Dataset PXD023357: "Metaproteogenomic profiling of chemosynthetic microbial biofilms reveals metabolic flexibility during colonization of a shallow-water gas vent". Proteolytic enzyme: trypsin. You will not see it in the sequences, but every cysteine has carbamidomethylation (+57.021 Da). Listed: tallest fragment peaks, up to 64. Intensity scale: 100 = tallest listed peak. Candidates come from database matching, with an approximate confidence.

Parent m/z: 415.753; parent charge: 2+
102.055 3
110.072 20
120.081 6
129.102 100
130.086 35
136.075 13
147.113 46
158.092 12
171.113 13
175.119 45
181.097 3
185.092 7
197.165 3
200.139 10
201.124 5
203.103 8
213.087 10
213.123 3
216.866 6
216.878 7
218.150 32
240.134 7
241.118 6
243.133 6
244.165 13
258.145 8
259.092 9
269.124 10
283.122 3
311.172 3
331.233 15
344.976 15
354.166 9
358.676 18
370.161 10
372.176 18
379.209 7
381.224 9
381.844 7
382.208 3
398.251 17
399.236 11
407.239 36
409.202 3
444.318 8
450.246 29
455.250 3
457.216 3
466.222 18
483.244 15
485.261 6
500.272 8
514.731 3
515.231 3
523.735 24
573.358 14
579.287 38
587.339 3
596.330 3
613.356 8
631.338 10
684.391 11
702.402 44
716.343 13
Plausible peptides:
1. KEELLAK (prob. 90%)
Modified residues: none | Share of listed intensity explained: 51% | Cleavages seen: 6 of 6
Annotation: y1-H2O = 129.102; y1 = 147.113; y6 = 702.402; precursor-NH3^2 = 407.239; y1-NH3 = 130.086; y2 = 218.150; int. EEL = 372.176; y3 = 331.233; b4-NH3 = 483.244; y5 = 573.358; b6 = 684.391; y2-H2O = 200.139; b3-NH3 = 370.161; int. EEL-H2O = 354.166; b5 = 613.356; b2 = 258.145; b4 = 500.272; y4 = 444.318; b2-H2O = 240.134; int. EELL = 485.261; b2-NH3 = 241.118; y2-NH3 = 201.124; b5-NH3 = 596.330; imm E = 102.055